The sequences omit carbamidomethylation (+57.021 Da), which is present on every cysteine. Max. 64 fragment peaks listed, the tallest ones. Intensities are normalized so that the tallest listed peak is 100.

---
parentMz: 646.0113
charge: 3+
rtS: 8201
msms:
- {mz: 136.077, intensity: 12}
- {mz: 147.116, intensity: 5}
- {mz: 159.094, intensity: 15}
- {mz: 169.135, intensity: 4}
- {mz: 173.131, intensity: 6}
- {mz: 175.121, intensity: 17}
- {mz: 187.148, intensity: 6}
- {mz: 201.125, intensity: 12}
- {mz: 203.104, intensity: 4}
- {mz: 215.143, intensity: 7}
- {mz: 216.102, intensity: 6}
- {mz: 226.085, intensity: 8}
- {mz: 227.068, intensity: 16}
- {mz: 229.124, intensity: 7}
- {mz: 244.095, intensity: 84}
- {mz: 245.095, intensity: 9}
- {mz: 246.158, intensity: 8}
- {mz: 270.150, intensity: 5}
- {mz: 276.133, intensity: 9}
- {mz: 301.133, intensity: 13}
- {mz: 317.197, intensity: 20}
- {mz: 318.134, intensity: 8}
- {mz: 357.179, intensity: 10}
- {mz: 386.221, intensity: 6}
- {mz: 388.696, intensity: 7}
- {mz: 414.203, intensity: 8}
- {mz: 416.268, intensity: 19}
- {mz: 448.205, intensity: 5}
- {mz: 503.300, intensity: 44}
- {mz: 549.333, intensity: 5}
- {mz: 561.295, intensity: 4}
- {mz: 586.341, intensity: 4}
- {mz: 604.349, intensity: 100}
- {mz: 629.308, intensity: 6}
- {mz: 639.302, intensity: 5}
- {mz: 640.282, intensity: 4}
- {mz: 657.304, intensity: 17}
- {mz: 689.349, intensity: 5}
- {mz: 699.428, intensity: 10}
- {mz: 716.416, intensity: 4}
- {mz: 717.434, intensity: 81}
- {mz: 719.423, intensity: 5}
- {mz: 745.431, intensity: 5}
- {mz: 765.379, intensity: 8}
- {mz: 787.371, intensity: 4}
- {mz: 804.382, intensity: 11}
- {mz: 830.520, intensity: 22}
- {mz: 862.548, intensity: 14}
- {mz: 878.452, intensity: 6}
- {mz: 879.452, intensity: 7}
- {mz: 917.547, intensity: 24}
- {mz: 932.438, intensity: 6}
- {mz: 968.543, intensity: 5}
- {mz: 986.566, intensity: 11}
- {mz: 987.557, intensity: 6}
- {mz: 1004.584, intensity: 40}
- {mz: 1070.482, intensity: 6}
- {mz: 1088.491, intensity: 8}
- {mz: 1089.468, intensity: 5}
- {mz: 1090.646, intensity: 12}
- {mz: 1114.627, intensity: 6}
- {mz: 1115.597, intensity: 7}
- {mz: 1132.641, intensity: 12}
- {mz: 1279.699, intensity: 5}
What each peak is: y1 (175.121); y2 (246.158); y3 (317.197); y4 (416.268); y5 (503.300); y6 (604.349); y7 (717.434); y8 (830.520); y9 (917.547); y10 (1004.584); y11 (1132.641); y12 (1279.699); b2 (244.095); b3 (357.179); b4 (414.203); b6 (657.304); b7 (804.382); b8 (932.438); y6-H2O (586.341); y7-H2O (699.428); y10-H2O (986.566); y10-NH3 (987.557); y11-H2O (1114.627); b2-H2O (226.085); b2-NH3 (227.068); b6-H2O (639.302); b6-NH3 (640.282); b10-H2O (1088.491); b10-NH3 (1089.468); a2 (216.102); a6 (629.308); int SL-CO (173.131); int LT-CO (187.148); int SL (201.125); int LT (215.143); int GGW (301.133); int GGWF (448.205); Imm-W (159.094)
Match: DQLGGWFQSSLLTSVAAR
Assignment confidence: 99%
Mods: none
Formula: C86H134N24O27
Mass error: +14.0 ppm
Explained intensity: 80%
Bonds covered: 15 of 17
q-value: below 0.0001
Source protein: Isoleucine--tRNA ligase, mitochondrial (IARS2, Q9NSE4)
Protein positions: 626-643
Species: Homo sapiens
Measured neutral mass: 1935.012 Da

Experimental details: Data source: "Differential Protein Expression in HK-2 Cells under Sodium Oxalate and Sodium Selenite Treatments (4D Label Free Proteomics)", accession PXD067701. The biological material was derived from Homo sapiens. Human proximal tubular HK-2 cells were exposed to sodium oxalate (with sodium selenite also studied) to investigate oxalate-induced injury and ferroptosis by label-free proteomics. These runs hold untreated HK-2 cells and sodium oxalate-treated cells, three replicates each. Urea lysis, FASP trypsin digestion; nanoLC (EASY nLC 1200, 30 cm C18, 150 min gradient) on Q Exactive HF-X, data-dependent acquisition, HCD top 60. The sample: strain: HK-2; material: cells. The sample was digested using trypsin. The peptide ions were fragmented by HCD.